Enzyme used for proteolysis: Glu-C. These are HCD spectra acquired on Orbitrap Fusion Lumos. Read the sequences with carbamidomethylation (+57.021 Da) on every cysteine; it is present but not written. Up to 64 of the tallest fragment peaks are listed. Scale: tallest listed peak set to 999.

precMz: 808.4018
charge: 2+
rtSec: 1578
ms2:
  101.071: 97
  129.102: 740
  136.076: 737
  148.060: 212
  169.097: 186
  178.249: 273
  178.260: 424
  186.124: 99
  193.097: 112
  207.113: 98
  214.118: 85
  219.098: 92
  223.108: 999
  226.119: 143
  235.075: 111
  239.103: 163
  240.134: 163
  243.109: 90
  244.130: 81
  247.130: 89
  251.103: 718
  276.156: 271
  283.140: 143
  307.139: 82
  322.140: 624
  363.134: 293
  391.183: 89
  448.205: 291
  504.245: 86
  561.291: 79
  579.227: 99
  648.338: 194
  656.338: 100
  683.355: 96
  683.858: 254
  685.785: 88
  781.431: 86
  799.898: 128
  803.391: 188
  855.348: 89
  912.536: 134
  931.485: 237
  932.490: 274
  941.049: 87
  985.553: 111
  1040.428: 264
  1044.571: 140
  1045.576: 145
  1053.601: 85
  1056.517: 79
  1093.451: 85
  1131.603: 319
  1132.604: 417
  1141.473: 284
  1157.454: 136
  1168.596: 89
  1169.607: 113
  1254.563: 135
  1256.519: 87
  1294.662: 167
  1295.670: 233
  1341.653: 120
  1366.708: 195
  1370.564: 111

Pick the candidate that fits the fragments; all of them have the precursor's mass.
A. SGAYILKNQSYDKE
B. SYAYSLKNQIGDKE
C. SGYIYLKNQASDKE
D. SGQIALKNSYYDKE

B, that is, SYAYSLKNQIGDKE.

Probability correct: 99%
Annotation:
* 101.071 = Q immonium
* 136.076 = Y immonium
* 148.060 = y1
* 223.108 = a2
* 243.109 = internal NQ
* 244.130 = internal DK
* 251.103 = b2
* 276.156 = y2
* 322.140 = b3
* 391.183 = y3
* 448.205 = y4
* 561.291 = y5
* 683.355 = y12 2+
* 803.391 = y7
* 931.485 = y8
* 932.490 = y8 13C
* 1044.571 = y9
* 1045.576 = y9 13C
* 1131.603 = y10
* 1132.604 = y10 13C
* 1168.596 = b10
* 1169.607 = b10 13C
* 1294.662 = y11
* 1295.670 = y11 13C